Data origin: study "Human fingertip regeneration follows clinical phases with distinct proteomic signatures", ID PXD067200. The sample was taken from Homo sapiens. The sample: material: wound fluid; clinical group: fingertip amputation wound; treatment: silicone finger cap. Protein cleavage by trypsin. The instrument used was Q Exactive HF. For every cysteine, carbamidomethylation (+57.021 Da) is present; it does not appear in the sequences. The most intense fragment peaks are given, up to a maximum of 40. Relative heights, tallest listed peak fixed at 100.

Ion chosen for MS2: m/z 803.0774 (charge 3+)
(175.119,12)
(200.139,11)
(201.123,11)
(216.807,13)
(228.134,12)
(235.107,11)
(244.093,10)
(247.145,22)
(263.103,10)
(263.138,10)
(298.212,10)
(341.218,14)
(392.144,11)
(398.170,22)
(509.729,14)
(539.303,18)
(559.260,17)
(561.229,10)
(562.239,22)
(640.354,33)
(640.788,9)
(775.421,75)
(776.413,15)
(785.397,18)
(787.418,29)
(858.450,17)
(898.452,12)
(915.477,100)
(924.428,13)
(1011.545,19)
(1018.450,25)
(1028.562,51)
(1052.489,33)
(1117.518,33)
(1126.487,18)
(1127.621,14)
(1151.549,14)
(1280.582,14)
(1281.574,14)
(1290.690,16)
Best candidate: M[Oxidation]LQKEENEVYVLGAFTGLHGR
ID confidence: 99%
Modified residues: oxidation on M1
Elemental formula: C106H167N29O33S
Calculated monoisotopic mass: 2406.2002 Da
Precursor mass error: +4.2 ppm
Intensity explained: 55%
Bond coverage: 10 of 20
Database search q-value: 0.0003
Fragment ions: [(175.119, "y1"), (539.303, "y5"), (640.354, "y6"), (787.418, "y7"), (858.450, "y8"), (915.477, "y9"), (1028.562, "y10"), (1127.621, "y11"), (1290.690, "y12"), (1018.450, "b8"), (509.729, "b8++"), (1117.518, "b9"), (559.260, "b9++"), (1280.582, "b10"), (640.788, "b10++"), (898.452, "y9-NH3"), (1011.545, "y10-NH3"), (244.093, "EN internal"), (263.138, "VY internal")]
Further peaks fit a co-eluting peptide: QVLLVGAPTYDDVSK (2+, m/z 802.93): b2 228.134, b3 341.218, y8 924.428, y10 1052.489, y11 1151.549